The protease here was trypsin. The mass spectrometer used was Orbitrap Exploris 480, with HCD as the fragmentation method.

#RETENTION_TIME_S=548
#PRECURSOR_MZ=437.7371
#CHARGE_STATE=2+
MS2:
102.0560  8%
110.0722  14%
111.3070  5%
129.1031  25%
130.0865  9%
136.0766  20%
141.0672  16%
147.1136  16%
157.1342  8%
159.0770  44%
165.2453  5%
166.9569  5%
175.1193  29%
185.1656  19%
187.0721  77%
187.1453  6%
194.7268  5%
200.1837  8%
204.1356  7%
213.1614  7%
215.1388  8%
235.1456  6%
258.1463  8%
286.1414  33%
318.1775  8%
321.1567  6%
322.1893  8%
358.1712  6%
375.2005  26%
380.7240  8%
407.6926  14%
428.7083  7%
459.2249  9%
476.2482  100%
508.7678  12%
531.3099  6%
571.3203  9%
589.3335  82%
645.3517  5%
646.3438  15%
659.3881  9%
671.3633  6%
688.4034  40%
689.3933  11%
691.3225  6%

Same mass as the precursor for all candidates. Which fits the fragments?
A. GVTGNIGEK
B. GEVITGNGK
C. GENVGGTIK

Answer: B (GEVITGNGK). Matched fragment ions of the b and y series: 2 for A, 9 for B and 3 for C.

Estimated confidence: 99%
Labelled peaks:
* 147.11 = y1 +K
* 204.14 = y2 +G
* 318.18 = y3 +N
* 375.20 = y4 +G
* 476.25 = y5 +T
* 589.33 = y6 +I
* 688.40 = y7 +V
* 187.07 = b2 +GE
* 286.14 = b3 +V
* 129.10 = y1-H2O
* 130.09 = y1-NH3
* 358.17 = y4-NH3
* 459.22 = y5-NH3
* 571.32 = y6-H2O
* 159.08 = a2
* 258.15 = a3
* 185.17 = internal VI-CO
* 187.15 = internal IT-CO
* 213.16 = internal VI
* 215.14 = internal IT
* 102.06 = immonium E